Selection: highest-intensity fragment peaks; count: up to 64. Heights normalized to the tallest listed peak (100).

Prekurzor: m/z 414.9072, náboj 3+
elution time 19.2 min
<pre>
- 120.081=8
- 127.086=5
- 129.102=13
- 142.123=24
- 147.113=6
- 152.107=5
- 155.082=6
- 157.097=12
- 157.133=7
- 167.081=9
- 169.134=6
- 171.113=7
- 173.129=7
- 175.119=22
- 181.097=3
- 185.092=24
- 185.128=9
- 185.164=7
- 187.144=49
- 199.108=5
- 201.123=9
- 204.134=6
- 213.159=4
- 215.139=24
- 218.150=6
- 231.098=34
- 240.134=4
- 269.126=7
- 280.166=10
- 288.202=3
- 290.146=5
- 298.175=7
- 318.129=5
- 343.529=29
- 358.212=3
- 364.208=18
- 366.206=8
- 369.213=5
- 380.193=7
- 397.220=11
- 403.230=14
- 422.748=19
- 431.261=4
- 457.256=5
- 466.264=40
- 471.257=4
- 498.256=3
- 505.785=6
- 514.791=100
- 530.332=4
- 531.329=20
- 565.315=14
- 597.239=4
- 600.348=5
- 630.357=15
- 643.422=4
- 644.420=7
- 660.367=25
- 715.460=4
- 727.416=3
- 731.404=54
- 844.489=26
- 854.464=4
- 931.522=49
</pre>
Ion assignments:
175.119 y1
290.146 y2
403.230 y3
531.329 y4
660.367 y5
731.404 y6
366.206 y6²⁺
844.489 y7
422.748 y7²⁺
931.522 y8
466.264 y8²⁺
514.791 y9²⁺
343.529 y9³⁺
565.315 y10²⁺
215.139 b2
457.256 y8-H2O²⁺
505.785 y9-H2O²⁺
187.144 a2
157.097 internal-PS-CO
157.133 internal-LA-CO
167.081 internal-PS-H2O
171.113 internal-TP-CO
173.129 internal-SL-CO
181.097 internal-TP-H2O
185.092 internal-PS
185.128 internal-LA
199.108 internal-TP
201.123 internal-SL
280.166 internal-PSL-H2O
298.175 internal-PSL
369.213 internal-PSLA
498.256 internal-PSLAE
Top hit: ITPSLAEKLDR (prob. 99%)
Calculated monoisotopic mass: 1241.6980 Da
Error: +1.5 ppm
Matched intensity: 72%
Bonds covered: 10 of 10
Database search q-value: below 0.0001
Organism: Akkermansia muciniphila
Observed mass: 1241.700 Da
Residues whose order the peaks leave open: none

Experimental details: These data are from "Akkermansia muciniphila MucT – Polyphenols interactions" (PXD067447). Sample species: Akkermansia muciniphila ATCC BAA-835. Protease: trypsin. Data were collected with HCD fragmentation on Orbitrap Exploris 480.